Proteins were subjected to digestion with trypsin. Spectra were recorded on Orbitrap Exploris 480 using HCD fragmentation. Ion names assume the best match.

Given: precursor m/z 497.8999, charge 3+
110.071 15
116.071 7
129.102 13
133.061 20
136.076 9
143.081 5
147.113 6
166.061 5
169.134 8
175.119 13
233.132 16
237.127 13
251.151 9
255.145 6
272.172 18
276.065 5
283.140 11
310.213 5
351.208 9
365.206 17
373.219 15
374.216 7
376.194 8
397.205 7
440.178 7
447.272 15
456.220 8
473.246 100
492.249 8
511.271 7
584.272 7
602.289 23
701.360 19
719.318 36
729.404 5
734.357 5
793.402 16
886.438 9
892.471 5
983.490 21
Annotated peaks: {"129.102": "y1-18", "136.076": "imm(Y)", "147.113": "y1", "734.357": "y6"}
Proposed peptide: STYDYKDEETLK [possible, 60%]; or something unlisted [possible, 40%]
Measured neutral mass: 1490.678 Da